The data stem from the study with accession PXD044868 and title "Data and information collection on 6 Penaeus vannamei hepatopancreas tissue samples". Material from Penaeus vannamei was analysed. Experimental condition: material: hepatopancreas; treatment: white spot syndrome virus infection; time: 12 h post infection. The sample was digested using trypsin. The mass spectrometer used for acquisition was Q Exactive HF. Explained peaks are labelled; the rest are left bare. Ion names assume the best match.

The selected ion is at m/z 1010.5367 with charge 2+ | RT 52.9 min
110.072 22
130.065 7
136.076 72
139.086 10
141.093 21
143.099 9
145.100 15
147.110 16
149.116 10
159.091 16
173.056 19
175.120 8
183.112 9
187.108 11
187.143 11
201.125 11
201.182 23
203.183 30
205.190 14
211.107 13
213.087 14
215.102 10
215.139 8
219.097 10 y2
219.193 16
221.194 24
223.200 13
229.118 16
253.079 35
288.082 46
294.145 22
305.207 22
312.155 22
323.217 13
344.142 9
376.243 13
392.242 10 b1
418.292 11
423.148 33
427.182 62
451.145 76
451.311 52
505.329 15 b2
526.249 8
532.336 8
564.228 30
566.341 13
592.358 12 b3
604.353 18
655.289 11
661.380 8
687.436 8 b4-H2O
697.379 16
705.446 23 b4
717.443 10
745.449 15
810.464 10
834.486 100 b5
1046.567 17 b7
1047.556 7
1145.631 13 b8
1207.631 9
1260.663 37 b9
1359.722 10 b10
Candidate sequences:
#1 [+304.2054]-SISIEPDVDVEVTIAE (prob. 99%)
PTMs: an iTRAQ 8-plex tag on the N-terminus
Protein: Small ribosomal subunit protein uS10 (C7M84_008105, A0A3R7M5H8)
Protein's organism: Penaeus vannamei
Precursor neutral mass: 2019.059 Da